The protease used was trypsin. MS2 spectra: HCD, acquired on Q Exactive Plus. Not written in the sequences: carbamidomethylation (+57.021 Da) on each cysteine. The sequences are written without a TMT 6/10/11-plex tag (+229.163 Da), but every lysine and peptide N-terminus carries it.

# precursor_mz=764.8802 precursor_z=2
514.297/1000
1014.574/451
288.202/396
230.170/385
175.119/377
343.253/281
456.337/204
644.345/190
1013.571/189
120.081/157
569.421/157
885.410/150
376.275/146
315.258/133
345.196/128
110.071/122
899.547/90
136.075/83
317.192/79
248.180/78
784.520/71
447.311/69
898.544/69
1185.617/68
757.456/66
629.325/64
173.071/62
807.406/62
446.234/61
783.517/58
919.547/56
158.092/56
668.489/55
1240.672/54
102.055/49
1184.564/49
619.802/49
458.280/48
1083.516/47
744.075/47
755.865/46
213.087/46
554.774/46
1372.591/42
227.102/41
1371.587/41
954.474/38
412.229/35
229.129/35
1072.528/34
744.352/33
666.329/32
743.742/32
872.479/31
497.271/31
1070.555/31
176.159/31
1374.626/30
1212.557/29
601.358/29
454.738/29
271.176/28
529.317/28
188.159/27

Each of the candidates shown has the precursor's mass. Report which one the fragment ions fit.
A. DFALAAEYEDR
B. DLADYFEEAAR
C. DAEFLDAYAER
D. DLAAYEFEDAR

Which one? B, DLADYFEEAAR.

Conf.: secure, 99%
Identified fragments:
102.055 → immonium E
120.081 → immonium F
136.075 → immonium Y
158.092 → y1-17
175.119 → y1
229.129 → y2-17
230.170 → whole tag
317.192 → y3
345.196 → b1
446.234 → y4
458.280 → b2
529.317 → b3
644.345 → b4
755.865 → prec-18(2+)
807.406 → b5
885.410 → y7
954.474 → b6
1083.516 → b7
1184.564 → y10
1212.557 → b8
Looks chimeric with: ILIVDDDPEIR/2 at m/z 763.93, with y2 288.202, b2 456.337, y4 514.297, b3 569.421, y5 629.325, b4 668.489, y6 744.352, b5 783.517, b6 898.544, b7 1013.571